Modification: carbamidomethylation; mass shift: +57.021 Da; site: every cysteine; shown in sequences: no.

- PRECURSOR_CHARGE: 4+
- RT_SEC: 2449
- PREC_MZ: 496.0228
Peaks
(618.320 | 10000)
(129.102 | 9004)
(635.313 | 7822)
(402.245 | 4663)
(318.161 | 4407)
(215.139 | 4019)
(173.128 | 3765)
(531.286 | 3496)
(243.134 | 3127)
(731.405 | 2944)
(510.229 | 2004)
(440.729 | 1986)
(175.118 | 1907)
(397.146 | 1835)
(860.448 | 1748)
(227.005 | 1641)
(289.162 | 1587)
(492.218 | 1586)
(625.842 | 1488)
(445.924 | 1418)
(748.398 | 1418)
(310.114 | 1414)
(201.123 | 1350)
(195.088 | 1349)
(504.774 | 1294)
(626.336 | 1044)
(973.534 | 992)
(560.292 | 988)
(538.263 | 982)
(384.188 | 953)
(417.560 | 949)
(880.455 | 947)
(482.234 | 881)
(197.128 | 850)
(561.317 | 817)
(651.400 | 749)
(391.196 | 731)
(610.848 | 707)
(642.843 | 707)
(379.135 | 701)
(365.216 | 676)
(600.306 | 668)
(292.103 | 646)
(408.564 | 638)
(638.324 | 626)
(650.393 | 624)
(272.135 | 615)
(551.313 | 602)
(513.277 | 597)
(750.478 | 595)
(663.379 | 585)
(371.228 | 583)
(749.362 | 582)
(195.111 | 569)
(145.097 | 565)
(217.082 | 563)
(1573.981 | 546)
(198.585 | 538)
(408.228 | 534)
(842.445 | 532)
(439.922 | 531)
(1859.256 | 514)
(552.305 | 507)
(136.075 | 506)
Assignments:
| m/z | ion |
|---|---|
| 175.118 | y1 |
| 289.162 | y2 |
| 402.245 | y3 |
| 531.286 | y4 |
| 618.320 | y5 |
| 731.405 | y6 |
| 860.448 | y7 |
| 973.534 | y8 |
| 551.313 | y9 2+ |
| 195.088 | b2 |
| 310.114 | b3 |
| 397.146 | b4 |
| 510.229 | b5 |
| 638.324 | b6 |
| 384.188 | b7 2+ |
| 880.455 | b8 |
| 440.729 | b8 2+ |
| 504.774 | b9 2+ |
| 561.317 | b10 2+ |
| 625.842 | b11 2+ |
| 417.560 | b11 3+ |
| 272.135 | y2-NH3 |
| 513.277 | y4-H2O |
| 600.306 | y5-H2O |
| 842.445 | y7-H2O |
| 663.379 | y11-H2O 2+ |
| 292.103 | b3-H2O |
| 379.135 | b4-H2O |
| 492.218 | b5-H2O |
| 749.362 | b7-H2O |
| 482.234 | a5 |
| 173.128 | SL-CO internal |
| 201.123 | SL internal |
| 215.139 | EI-CO internal |
| 217.082 | SE internal |
| 243.134 | EI internal |
| 371.228 | LKE internal |
Ranking:
1. HGDSLKEIKIEISELNR	99%
Precursor mass error: -1.0 ppm
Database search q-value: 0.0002
Taxon: Homo sapiens
Precursor neutral mass: 1980.062 Da
Order not fixed by the main ion series: H1-G2

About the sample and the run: Source organism: Homo sapiens. For digestion, trypsin was used. Instrument = Orbitrap Exploris 480; fragmentation = HCD.